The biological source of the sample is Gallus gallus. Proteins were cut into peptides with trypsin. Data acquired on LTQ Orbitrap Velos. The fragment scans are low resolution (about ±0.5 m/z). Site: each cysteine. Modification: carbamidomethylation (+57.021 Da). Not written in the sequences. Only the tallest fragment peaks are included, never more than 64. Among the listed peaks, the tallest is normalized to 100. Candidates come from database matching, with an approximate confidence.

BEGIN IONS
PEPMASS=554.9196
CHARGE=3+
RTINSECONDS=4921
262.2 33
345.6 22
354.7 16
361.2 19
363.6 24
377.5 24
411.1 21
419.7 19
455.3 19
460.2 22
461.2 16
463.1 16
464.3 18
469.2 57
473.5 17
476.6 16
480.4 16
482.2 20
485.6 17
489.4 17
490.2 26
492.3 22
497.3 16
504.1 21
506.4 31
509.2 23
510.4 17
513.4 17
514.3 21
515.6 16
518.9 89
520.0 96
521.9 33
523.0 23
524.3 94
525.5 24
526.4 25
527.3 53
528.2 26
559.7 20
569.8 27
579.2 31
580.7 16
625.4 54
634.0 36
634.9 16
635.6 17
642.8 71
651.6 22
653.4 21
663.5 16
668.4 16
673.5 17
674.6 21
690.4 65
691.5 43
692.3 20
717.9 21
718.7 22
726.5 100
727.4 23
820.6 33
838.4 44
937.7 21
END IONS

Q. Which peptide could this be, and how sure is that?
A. CSLEGGSFVTTFDSR
Est. probability: 99%

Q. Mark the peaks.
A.
- 262.2: y2
- 361.2: b3
- 377.5: y3
- 419.7: b8++
- 469.2: b9++
- 490.2: b4
- 520.0: b10++
- 524.3: y4
- 525.5: y4 isotope
- 625.4: y5
- 726.5: y6
- 727.4: y6 isotope
- 838.4: b8
- 937.7: b9

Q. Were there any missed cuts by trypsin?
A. No missed sites.